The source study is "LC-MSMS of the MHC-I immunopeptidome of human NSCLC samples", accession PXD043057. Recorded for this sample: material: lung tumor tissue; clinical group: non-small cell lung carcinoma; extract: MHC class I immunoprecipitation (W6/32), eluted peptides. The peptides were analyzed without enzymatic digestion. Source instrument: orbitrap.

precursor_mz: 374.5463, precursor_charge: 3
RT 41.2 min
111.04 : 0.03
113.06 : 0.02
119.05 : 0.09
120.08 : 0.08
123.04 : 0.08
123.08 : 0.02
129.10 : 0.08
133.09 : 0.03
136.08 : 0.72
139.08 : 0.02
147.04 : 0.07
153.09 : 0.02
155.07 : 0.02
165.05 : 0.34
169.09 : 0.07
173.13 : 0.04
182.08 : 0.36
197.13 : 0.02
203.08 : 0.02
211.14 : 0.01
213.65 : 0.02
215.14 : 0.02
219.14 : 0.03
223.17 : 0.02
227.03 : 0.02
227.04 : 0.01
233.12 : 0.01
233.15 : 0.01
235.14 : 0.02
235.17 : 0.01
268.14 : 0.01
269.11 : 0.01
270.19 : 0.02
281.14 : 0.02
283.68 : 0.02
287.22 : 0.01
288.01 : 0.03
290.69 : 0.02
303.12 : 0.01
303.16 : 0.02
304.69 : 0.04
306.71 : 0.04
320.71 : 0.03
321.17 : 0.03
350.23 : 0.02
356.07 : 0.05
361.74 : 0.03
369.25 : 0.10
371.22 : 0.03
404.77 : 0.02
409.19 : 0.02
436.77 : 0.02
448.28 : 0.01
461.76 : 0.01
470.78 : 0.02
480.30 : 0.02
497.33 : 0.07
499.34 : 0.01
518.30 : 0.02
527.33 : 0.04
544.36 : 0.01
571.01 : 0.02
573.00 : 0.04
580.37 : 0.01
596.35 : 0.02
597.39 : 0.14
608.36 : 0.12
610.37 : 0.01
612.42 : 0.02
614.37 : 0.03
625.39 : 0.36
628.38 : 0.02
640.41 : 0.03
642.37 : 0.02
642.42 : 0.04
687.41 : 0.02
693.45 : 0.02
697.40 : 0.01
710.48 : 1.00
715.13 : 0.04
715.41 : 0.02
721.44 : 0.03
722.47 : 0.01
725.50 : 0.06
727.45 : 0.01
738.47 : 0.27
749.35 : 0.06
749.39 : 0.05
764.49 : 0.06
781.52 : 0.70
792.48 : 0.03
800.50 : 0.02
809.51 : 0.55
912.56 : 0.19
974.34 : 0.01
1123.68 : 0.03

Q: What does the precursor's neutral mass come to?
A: Computed: 1120.617 Da. Method: (m/z − 1.00728) × 3.

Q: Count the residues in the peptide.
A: A total of 9 residues.

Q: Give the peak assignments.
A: {"182.08": "y1+", "270.19": "b2+", "213.65": "b3++", "497.33": "b4+", "625.39": "b5+", "738.47": "b6+", "809.51": "b7+", "470.78": "b8++", "480.30": "b4-NH3+", "608.36": "b5-NH3+", "304.69": "b5-NH3++", "721.44": "b6-NH3+", "792.48": "b7-NH3+", "597.39": "a5+", "710.48": "a6+", "781.52": "a7+", "136.08": "immonium Y"}

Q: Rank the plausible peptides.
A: RLRAQIAMY, firm

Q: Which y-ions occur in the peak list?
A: y1.